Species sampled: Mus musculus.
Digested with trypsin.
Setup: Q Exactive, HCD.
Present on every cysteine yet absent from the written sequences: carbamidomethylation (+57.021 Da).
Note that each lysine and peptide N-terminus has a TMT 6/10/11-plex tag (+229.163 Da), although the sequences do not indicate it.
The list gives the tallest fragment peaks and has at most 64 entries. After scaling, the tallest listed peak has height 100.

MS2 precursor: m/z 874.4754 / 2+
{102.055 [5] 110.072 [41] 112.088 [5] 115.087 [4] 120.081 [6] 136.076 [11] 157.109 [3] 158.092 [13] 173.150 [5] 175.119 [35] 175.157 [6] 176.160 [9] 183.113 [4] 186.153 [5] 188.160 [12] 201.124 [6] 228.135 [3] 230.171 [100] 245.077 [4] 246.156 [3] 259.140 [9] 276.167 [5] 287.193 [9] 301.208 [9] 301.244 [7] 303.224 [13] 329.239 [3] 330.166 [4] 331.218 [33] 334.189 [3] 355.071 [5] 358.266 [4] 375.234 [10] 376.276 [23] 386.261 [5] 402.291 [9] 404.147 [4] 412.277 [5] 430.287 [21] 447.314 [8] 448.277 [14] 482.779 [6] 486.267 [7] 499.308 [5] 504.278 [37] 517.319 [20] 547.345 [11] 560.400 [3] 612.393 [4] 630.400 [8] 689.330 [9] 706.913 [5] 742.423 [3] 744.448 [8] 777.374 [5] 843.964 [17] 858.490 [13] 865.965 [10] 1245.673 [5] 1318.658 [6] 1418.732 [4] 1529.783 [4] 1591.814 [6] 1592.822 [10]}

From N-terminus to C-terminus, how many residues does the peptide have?
Peptide length = 14 residues.

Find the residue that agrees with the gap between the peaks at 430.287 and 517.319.
That is a gap of 87.032, so it matches serine (S) (residue mass 87.032).

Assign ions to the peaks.
175.119 y1 +R | 276.167 y2 +T | 375.234 y3 +V | 504.278 y4 +E | 777.374 y7 +SAD | 1318.658 y12 | 331.218 b1 +T | 430.287 b2 +V | 517.319 b3 +S | 630.400 b4 +L | 744.448 b5 +N | 858.490 b6 +N | 157.109 y1-H2O | 158.092 y1-NH3 | 259.140 y2-NH3 | 486.267 y4-H2O | 412.277 b2-H2O | 499.308 b3-H2O | 612.393 b4-H2O | 303.224 a1 | 402.291 a2 | 865.965 prec-NH3++ | 183.113 int. SL-H2O | 201.124 int. SL | 228.135 int. LN | 245.077 int. DE | 330.166 int. EVT | 102.055 immonium E | 112.088 immonium R-NH3 | 230.171 whole tag

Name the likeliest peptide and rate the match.
TVSLNNLSADEVTR 99%

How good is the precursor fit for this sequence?
That is an error of +2.7 ppm, since the calculated m/z is 874.4730.

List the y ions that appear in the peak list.
y1, y2, y3, y4, y7 and y12.

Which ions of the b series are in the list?
b1, b2, b3, b4, b5 and b6.

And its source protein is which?
NADH dehydrogenase [ubiquinone] 1 alpha subcomplex subunit 2 (Ndufa2, Q9CQ75), residues 76 to 89.